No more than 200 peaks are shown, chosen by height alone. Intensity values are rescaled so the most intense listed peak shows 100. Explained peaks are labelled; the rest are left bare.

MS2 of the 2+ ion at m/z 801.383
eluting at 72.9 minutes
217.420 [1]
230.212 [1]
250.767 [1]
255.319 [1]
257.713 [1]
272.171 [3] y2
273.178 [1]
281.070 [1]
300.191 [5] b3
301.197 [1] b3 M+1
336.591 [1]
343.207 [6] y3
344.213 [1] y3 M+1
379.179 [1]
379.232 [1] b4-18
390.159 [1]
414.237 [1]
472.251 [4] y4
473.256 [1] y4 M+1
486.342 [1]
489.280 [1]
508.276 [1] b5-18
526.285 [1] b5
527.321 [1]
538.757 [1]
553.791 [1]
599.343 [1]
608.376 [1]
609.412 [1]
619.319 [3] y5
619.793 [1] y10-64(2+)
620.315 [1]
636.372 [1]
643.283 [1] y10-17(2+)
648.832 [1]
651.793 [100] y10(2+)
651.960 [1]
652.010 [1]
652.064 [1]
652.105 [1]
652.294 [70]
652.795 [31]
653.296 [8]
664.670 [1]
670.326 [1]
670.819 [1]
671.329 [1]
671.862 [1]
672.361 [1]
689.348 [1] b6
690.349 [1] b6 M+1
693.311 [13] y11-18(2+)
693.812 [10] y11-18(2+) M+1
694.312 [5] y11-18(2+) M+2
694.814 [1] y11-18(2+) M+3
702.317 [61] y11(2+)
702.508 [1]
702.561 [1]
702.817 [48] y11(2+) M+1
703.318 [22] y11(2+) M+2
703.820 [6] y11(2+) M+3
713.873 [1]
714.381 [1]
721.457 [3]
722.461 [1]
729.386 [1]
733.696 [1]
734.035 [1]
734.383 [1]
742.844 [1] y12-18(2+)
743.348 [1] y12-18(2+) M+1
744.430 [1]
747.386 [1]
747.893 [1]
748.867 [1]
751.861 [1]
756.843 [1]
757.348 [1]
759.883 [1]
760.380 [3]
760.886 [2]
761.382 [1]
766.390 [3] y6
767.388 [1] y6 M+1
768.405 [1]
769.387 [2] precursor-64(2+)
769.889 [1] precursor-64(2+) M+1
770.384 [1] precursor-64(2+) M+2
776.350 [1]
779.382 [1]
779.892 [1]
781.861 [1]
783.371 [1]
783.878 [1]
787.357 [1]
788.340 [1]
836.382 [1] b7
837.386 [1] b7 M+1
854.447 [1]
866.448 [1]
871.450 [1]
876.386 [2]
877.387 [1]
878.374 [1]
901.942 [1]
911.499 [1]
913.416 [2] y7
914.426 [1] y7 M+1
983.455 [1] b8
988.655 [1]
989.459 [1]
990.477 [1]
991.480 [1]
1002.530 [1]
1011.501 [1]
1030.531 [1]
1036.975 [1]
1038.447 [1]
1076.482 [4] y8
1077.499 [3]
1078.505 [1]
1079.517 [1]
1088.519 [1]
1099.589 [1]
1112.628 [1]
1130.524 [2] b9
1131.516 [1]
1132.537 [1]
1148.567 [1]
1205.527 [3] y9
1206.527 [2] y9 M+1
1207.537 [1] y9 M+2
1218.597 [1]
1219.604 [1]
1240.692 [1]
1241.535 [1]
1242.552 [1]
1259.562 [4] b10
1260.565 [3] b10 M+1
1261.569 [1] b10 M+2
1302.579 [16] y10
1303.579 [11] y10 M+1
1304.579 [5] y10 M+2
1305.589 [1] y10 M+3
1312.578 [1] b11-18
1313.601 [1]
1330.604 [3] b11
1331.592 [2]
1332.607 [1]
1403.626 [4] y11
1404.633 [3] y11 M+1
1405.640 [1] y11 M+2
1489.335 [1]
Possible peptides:
1. VVTPEYM[Oxidation]FFEAPR (99%)
Formula: C75H108N16O21S
Backbone bonds with an ion: 10 of 12
Observed mass: 1600.751 Da

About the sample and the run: Enzyme: trypsin. The peptide ions were fragmented by CID; the mass spectrometer was LTQ Orbitrap Velos.